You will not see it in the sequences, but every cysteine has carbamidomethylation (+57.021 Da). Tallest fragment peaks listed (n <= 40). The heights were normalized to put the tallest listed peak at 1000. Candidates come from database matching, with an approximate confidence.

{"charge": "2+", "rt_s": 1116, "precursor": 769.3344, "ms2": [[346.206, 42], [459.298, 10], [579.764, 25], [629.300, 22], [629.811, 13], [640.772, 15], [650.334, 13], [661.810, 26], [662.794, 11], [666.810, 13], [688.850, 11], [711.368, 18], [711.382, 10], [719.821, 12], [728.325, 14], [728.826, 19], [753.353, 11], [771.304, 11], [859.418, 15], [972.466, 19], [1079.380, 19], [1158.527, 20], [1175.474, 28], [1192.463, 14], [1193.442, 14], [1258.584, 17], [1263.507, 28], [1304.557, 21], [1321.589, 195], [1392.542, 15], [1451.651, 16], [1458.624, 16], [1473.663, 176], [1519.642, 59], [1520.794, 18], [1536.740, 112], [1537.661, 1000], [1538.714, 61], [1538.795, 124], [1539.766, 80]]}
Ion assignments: parent (1537.66), y11 (1321.59), y3 (346.21), b11 (1263.51), y10^2 (579.76), y11-17 (1304.56), y10 (1158.53), y8 (972.47), b9 (1079.38), b10 (1192.46), y4 (459.30), y6 (711.38)
Sequence: SEYGENM(ox)HDIAQK
Assignment confidence: 0.99
Mods: oxidation on M7; Calculated monoisotopic mass: 1536.6515 Da; Explained intensity: 59%; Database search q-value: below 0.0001; Protein: LysM peptidoglycan-binding domain-containing protein (D1632_07325, A0A3M7LBL0); Protein positions: 304-316

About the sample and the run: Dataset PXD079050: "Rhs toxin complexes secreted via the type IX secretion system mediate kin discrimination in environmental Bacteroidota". This one is from Chryseobacterium nematophagum. Sample details: material: culture supernatant (secreted proteins); time: overnight culture; extract: TCA precipitation. Proteolytic enzyme: trypsin. Recorded on timsTOF HT.